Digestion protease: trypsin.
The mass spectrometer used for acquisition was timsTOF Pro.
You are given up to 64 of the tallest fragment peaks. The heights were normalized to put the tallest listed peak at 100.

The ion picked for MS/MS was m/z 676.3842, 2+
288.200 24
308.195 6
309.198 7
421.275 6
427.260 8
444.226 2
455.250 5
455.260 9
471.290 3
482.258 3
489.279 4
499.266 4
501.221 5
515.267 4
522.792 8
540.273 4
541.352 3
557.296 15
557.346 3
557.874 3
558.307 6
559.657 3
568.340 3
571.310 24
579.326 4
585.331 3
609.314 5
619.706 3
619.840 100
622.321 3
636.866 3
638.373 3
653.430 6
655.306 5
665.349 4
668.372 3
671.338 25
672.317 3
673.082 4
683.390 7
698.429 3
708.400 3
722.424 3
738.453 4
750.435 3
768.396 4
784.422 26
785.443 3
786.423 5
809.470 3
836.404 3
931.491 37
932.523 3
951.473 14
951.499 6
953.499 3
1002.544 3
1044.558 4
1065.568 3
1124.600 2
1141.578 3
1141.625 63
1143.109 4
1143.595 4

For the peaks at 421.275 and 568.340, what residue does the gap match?
gap=147.065; residue=phenylalanine (F); residue mass=147.068

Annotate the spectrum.
- 288.20: y2 +LR
- 557.30: y5 +PGD
- 671.34: y6 +N
- 784.42: y7 +L
- 931.49: y8 +F
- 1044.56: y9 +L
- 522.79: y9^2+
- 1141.63: y10 +P
- 571.31: y10^2+
- 619.84: y11^2+ +P
- 308.20: b3 +LPP
- 421.28: b4 +L
- 568.34: b5 +F
- 540.27: y5-17
- 1124.60: y10-17
- 932.52: b9-17
- 455.26: PPLF internal
- 471.29: PLFL internal
- 585.33: PLFLN internal

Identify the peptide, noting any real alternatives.
LPPLFLNPGDLR, 0.99